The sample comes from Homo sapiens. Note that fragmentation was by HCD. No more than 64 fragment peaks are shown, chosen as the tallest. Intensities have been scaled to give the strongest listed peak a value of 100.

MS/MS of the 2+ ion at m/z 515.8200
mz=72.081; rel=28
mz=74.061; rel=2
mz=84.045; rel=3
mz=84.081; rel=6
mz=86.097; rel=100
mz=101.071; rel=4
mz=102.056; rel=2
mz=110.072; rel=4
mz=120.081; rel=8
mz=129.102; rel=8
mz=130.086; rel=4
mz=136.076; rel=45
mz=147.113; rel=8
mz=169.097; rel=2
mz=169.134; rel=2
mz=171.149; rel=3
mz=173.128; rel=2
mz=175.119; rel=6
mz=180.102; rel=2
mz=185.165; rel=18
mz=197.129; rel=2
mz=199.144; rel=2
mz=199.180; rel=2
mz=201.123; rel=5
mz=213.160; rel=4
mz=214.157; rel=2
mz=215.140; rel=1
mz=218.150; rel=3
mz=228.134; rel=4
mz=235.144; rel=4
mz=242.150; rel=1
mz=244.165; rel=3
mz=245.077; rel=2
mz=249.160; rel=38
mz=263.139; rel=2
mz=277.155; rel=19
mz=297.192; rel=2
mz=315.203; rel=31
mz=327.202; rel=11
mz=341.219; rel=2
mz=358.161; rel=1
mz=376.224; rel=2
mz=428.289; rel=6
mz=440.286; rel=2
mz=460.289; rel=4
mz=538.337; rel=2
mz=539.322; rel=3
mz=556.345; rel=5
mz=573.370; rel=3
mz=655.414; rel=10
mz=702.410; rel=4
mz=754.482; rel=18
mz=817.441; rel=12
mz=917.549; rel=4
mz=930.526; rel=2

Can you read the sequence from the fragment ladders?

Precursor neutral mass is 1029.625 Da (m/z 515.8200, charge state 2+).

Reading from the C-terminal end, the y series starts at water plus a proton (19.018):
y1 147.113: +128.095 = K
y2 218.150: +71.037 = A
y3 315.203: +97.053 = P
y4 428.289: +113.086 = L/I
y5 556.345: +128.056 = Q
y6 655.414: +99.069 = V
y7 754.482: +99.068 = V
y8 917.549: +163.067 = Y
The whole peptide (MH+) lies 113.08 above the last y ion, matching L/I

b-ion series, N-terminus onward, starting at 1.007 (a proton):
b2 277.155: +276.148 = possibly L/I + Y
b3 376.224: +99.069 = V

IYVVQLPAK is the matched peptide, and its calculated mass is 1029.622 Da. The steps do not tell L from I, so the letters chosen there are not shown by the ladders.

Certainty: almost certain, 99%
What each peak is:
  72.081 V immonium
  84.045 Q-NH3 immonium
  84.081 K-NH3 immonium
  86.097 L/I immonium
  101.071 Q immonium
  129.102 y1-H2O
  130.086 y1-NH3
  136.076 Y immonium
  147.113 y1
  169.097 internal PA
  171.149 internal VV-CO
  199.144 internal VV
  201.123 y2-NH3
  214.157 internal QL-CO
  218.150 y2
  228.134 internal VQ
  235.144 internal YV-CO
  242.150 internal QL
  249.160 a2
  263.139 internal YV
  277.155 b2
  297.192 y3-H2O
  315.203 y3
  327.202 internal VVQ
  341.219 internal VQL
  376.224 b3
  428.289 y4
  440.286 internal VVQL
  539.322 y5-NH3
  556.345 y5
  655.414 y6
  754.482 y7
  917.549 y8